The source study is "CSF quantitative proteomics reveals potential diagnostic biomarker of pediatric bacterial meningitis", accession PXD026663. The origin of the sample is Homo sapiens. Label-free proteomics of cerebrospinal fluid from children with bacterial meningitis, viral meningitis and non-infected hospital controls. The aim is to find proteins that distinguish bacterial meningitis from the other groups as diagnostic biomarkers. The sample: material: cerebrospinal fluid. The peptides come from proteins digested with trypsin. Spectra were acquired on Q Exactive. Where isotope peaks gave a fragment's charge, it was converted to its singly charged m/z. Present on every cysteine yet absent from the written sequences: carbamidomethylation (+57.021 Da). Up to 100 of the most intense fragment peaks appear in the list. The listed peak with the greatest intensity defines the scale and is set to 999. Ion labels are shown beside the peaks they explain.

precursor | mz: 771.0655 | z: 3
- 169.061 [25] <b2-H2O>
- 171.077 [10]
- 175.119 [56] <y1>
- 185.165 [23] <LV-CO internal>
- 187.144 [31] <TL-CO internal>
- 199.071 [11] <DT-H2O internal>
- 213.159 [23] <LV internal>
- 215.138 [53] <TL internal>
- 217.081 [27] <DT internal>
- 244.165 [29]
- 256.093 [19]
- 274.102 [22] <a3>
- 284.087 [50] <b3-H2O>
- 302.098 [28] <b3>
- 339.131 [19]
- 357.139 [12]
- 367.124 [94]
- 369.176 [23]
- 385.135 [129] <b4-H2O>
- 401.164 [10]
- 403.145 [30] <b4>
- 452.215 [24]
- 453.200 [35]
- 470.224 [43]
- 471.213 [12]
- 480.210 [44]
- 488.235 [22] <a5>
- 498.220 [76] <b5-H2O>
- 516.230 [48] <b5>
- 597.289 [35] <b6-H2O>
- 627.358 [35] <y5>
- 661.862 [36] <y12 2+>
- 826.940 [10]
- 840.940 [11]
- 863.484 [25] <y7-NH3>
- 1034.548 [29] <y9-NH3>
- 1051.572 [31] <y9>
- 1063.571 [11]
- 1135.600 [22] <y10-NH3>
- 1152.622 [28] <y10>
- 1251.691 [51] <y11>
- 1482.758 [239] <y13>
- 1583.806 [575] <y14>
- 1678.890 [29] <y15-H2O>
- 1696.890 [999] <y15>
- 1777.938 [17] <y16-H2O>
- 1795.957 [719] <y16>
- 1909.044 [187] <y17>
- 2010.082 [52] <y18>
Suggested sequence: EGDTLVLTCAVTGNPRPNQIR
How sure: 99%
Competing matches: -
Molecular formula: C96H163N31O33S
Theoretical neutral mass: 2310.1750 Da
Intensity explained: 90%
Bond coverage: 12 of 20
From protein: Cell adhesion molecule 4 (CADM4, Q8NFZ8)
Protein positions: 237-257
Organism: Homo sapiens
Observed mass: 2310.175 Da